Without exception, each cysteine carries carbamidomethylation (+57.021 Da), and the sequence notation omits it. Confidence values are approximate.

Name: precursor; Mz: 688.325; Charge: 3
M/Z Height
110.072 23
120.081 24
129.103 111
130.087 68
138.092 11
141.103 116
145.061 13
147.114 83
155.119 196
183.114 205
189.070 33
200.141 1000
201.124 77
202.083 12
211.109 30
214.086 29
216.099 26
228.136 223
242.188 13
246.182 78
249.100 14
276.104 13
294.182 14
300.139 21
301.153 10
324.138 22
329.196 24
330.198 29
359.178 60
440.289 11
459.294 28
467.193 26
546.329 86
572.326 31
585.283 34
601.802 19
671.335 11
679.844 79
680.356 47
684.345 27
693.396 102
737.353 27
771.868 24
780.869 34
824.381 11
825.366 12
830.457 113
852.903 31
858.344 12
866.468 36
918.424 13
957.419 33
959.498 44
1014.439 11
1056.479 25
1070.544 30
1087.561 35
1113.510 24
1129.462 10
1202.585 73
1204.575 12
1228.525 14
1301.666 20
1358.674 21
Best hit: NIMGSSN[+0.9840]GVDQEHFSNVVK (confidence 99%)
Calculated monoisotopic mass: 2061.9426 Da
Protein's organism: Homo sapiens
Order not shown by the fragments: N1-I2, N16-V17
Identified fragments:
200.141	a2
228.136	b2
830.457	y7
129.103	y1-H2O
693.396	y6
546.329	y5
147.114	y1
679.844	y12^2+
246.182	y2
1202.585	y10
130.087	y1-NH3
359.178	b3
959.498	y8
1087.561	y9
780.869	y14^2+
189.070	internal MG
852.903	y16^2+
211.109	b2-NH3
1070.544	y9-NH3
459.294	y4
737.353	y13^2+
120.081	imm. F
771.868	y14-H2O^2+
110.072	imm. H
1358.674	y12
1301.666	y11
601.802	y10^2+
918.424	y17^2+
145.061	internal GS
276.104	internal MGS
202.083	internal SN
824.381	y15^2+
671.335	y12-NH3^2+
301.153	internal SNV

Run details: The sample was taken from Homo sapiens. How were the ions fragmented? By HCD.